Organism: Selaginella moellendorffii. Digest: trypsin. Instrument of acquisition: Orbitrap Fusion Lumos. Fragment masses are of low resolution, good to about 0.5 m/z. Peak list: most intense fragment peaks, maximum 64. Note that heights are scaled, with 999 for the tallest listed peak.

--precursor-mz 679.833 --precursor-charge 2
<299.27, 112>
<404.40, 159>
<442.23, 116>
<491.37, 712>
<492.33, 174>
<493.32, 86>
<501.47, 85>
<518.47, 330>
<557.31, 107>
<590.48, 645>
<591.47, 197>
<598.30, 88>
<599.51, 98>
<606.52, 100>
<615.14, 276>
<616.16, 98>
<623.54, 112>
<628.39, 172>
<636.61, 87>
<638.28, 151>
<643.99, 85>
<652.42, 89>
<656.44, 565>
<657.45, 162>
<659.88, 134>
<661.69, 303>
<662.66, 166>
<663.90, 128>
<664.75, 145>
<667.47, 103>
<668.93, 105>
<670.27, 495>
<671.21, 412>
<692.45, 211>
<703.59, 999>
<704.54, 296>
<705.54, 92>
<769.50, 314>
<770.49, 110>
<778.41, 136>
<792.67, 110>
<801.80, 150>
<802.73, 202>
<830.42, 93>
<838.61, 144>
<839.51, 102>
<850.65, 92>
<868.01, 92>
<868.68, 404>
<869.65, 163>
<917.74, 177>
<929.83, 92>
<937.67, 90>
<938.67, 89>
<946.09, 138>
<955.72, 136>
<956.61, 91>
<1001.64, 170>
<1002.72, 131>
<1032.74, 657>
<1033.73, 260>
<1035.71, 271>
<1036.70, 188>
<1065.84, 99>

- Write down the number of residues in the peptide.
  Number of residues: 12.

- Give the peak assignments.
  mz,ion
404.40,y4
491.37,y5
590.48,y6
703.59,y7
802.73,y8
917.74,y9
1032.74,y10
442.23,b3
557.31,b4
656.44,b5
769.50,b6
868.68,b7
955.72,b8
850.65,b7-H2O
937.67,b8-H2O
299.27,a2
628.39,a5
492.33,y5 isotope
591.47,y6 isotope
657.45,b5 isotope
704.54,y7 isotope
770.49,b6 isotope
869.65,b7 isotope
956.61,b8 isotope
1033.73,y10 isotope

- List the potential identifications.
  YYDDVLVSSAAR (0.99)

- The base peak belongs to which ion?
  The peak at m/z 703.59 belongs to y7, i.e. the last 7 residues (LVSSAAR), charge 1+.

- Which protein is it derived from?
  phosphoenolpyruvate carboxylase (SELMODRAFT_148941, D8RQ18), residues 928 to 939; number of other genes with the same peptide: 1.

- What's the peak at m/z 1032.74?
  For m/z 1032.74, the assignment is y10: the last 10 residues (DDVLVSSAAR), charge 1+.